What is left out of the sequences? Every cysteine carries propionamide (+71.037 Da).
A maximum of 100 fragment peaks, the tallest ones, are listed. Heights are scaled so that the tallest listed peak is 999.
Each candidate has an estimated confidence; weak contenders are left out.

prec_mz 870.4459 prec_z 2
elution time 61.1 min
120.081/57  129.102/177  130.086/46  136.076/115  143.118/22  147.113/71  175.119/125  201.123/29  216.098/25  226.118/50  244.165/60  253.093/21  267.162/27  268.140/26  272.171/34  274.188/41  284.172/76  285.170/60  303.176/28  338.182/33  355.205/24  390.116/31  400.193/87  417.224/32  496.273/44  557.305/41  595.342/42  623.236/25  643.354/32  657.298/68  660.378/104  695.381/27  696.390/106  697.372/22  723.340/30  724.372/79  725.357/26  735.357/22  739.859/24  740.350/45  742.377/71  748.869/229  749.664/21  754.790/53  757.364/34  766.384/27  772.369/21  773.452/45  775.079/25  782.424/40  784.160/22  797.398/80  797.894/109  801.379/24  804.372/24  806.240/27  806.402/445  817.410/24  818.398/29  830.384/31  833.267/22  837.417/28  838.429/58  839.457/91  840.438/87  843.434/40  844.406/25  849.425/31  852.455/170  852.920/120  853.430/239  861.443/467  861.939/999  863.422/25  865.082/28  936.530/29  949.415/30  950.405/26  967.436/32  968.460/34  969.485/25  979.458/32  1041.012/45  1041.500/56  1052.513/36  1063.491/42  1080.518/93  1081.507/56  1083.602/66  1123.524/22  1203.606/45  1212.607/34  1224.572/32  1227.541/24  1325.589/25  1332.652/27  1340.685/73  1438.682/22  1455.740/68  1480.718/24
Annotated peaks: 861.94 -> parent-NH3++ | 861.44 -> parent-H2O++ | 806.40 -> y12++ | 748.87 -> b11++ | 129.10 -> y1-H2O | 136.08 -> imm Y | 797.89 -> y12-NH3++ | 660.38 -> y5 | 1080.52 -> b8 | 400.19 -> b3 | 797.40 -> b12++ | 1340.69 -> y10 | 147.11 -> y1 | 657.30 -> b5 | 1455.74 -> y11 | 1083.60 -> y8 | 285.17 -> b2 | 244.17 -> y2 | 120.08 -> imm F | 130.09 -> y1-NH3 | 740.35 -> b11-NH3++ | 773.45 -> y6 | 1063.49 -> b8-NH3 | 1052.51 -> a8 | 417.22 -> internal PYR | 967.44 -> b7 | 643.35 -> y5-NH3 | 949.42 -> b7-H2O | 936.53 -> y7 | 268.14 -> b2-NH3 | 950.41 -> b7-NH3 | 804.37 -> b6 | 739.86 -> b11-H2O++ | 1438.68 -> y11-NH3
Putative IDs:
* QRDQEFYIPYRPK	0.99
Mods: none; Calculated mass: 1738.8791 Da; Bond coverage: 9 of 12; Protein: ATP-dependent RNA helicase DDX54 (DDX54, Q8TDD1)

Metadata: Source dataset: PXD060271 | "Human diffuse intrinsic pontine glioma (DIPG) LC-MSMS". Source organism: Homo sapiens. Proteins were digested with trypsin. How were the spectra acquired? On Q Exactive HF, using HCD.